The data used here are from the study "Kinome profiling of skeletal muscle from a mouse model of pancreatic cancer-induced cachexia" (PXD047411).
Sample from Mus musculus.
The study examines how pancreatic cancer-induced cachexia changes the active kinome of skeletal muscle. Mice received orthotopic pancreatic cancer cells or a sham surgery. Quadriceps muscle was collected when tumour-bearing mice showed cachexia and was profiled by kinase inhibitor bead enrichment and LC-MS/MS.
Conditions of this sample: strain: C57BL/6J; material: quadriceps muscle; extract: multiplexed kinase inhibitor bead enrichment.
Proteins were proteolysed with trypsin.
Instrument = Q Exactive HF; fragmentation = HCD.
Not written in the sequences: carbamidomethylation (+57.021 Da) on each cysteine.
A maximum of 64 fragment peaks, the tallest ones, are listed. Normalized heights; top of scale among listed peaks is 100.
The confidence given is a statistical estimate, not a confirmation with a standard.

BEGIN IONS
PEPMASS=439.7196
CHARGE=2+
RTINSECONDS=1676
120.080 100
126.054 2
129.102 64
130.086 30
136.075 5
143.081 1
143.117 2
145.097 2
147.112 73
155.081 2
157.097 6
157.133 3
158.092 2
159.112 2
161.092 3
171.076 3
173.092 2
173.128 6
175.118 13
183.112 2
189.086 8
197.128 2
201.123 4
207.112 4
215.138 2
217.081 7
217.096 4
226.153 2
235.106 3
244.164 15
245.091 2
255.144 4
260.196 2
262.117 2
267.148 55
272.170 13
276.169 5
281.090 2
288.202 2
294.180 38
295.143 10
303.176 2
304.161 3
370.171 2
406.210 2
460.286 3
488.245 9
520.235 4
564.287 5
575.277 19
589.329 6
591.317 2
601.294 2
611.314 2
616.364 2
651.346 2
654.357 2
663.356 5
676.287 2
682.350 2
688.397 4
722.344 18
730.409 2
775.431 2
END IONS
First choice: GVFSSEPR
Match probability: 98%
Lower-ranked matches: n/a
Chemical formula: C38H59N11O13
Calculated mass: 877.4294 Da
Intensity explained: 46%
Backbone bonds with an ion: 5 of 7
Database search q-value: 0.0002
Measured neutral mass: 877.425 Da
Assignments:
y_1 175.118
y_2 272.170
y_4 488.245
y_5 575.277
y_6 722.344
b_2 157.097
b_3 304.161
y_1-NH3 158.092
y_2-NH3 255.144
a_2 129.102
a_3 276.169
int(SE-CO) 189.086
int(FS-CO) 207.112
int(SE) 217.081
int(FS-H2O) 217.096
int(FS) 235.106
F immonium 120.080